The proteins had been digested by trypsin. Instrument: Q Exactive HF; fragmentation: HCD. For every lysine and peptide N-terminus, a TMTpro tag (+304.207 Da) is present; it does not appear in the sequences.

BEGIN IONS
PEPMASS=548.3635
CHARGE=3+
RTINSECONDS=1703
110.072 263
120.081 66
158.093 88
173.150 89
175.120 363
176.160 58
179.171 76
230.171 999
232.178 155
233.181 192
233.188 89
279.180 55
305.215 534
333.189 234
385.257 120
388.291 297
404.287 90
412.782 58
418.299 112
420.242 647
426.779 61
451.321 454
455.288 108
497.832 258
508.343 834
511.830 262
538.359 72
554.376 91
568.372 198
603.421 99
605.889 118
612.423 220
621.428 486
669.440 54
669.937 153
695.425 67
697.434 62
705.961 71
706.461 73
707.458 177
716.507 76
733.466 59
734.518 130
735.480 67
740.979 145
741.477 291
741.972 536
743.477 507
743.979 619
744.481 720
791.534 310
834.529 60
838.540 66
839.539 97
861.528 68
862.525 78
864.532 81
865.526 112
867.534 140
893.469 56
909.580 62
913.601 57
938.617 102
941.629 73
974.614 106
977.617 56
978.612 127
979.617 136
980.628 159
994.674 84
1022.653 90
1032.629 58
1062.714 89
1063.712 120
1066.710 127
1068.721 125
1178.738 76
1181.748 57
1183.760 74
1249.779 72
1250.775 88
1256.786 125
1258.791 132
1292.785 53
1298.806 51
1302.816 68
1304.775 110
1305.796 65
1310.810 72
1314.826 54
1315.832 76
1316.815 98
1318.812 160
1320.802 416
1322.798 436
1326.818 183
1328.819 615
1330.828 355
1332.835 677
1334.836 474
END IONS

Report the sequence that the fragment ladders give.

A neutral mass of 1642.069 Da follows from the precursor at m/z 548.3635 with charge 3+.

y series | from C-terminus | start H2O + H+ (19.018):
y1 451.321: +432.303 = K(+304.21)
y2 508.343: +57.022 = G
y3 621.428: +113.085 = L/I
y4 734.518: +113.090 = L/I
y5 791.534: +57.016 = G
Final y -> MH+: 851.54 = tentatively D + K(+304.21), after taking off the terminal +304.21, order unknown

Take a proton (1.007) as the start and read the b series from the N-terminus:
b1 420.242: +419.235 = D with the terminal +304.21
b ion 1022.653: +602.411 = a gap (residues unknown)
Whole peptide (MH+, less water) minus the last b ion: 602.41 = a gap (residues unknown)

The complement of y 791.534 lies 432.31 from b 420.242: K(+304.21)

Matched to DKGLLGK, 1642.060 Da calc. The mass differences alone cannot distinguish L from I.

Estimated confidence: 99%
Marked peaks:
- 451.321: y1
- 508.343: y2
- 621.428: y3
- 734.518: y4
- 791.534: y5
- 612.423: y6²⁺
- 420.242: b1
- 426.779: b2²⁺
- 455.288: b3²⁺
- 1022.653: b4
- 511.830: b4²⁺
- 568.372: b5²⁺
- 603.421: y3-H2O
- 716.507: y4-H2O
- 834.529: b2-H2O
- 305.215: whole tag